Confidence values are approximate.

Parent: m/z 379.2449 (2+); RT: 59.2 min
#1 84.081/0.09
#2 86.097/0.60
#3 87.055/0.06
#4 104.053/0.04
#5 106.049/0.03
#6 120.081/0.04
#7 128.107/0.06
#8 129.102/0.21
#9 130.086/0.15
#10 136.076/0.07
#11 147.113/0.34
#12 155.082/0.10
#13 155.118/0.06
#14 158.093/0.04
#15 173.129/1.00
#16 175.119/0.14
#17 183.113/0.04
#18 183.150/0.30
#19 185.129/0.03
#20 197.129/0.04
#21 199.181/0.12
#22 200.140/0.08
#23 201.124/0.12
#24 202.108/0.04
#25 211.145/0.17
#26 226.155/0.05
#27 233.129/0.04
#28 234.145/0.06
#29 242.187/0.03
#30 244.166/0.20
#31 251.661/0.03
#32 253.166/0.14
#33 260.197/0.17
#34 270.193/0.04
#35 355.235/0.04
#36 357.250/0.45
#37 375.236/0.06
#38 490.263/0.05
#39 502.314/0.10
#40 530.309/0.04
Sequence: SLTVPLK, fairly confident, 95%
Modified residues: none | Calculated monoisotopic mass: 756.4745 Da | Precursor error: +0.9 ppm | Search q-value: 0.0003 | Organism: Fusobacterium nucleatum | Stretches of unproven order: S1-L2, T3-V4
Assignments:
#1 84.081/0.09 [immonium K-NH3]
#2 86.097/0.60 [immonium L/I]
#3 87.055/0.06 [none]
#4 104.053/0.04 [none]
#5 106.049/0.03 [none]
#6 120.081/0.04 [none]
#7 128.107/0.06 [none]
#8 129.102/0.21 [y1-H2O]
#9 130.086/0.15 [y1-NH3]
#10 136.076/0.07 [none]
#11 147.113/0.34 [y1]
#12 155.082/0.10 [none]
#13 155.118/0.06 [none]
#14 158.093/0.04 [none]
#15 173.129/1.00 [a2]
#16 175.119/0.14 [none]
#17 183.113/0.04 [b2-H2O]
#18 183.150/0.30 [internal-PL-CO]
#19 185.129/0.03 [none]
#20 197.129/0.04 [internal-VP]
#21 199.181/0.12 [none]
#22 200.140/0.08 [none]
#23 201.124/0.12 [b2]
#24 202.108/0.04 [none]
#25 211.145/0.17 [internal-PL]
#26 226.155/0.05 [none]
#27 233.129/0.04 [none]
#28 234.145/0.06 [none]
#29 242.187/0.03 [y2-H2O]
#30 244.166/0.20 [none]
#31 251.661/0.03 [none]
#32 253.166/0.14 [none]
#33 260.197/0.17 [y2]
#34 270.193/0.04 [none]
#35 355.235/0.04 [none]
#36 357.250/0.45 [y3]
#37 375.236/0.06 [none]
#38 490.263/0.05 [none]
#39 502.314/0.10 [none]
#40 530.309/0.04 [none]

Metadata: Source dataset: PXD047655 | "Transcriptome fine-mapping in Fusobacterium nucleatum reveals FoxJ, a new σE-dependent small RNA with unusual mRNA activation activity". Organism(s): Fusobacterium nucleatum subsp. nucleatum ATCC 23726. Gel band excision with in-gel trypsin digestion, or reduction/alkylation, acetone precipitation, Lys-C/trypsin digestion of total protein; nanoLC-MS/MS on Orbitrap Fusion ETD with EASY-nLC 1000; MaxQuant label-free quantification. Recorded for this sample: strain: ATCC 23726; material: cells; genome: NZ_CP028109.1. The protease here was trypsin. Recorded with HCD fragmentation (instrument: Orbitrap Fusion).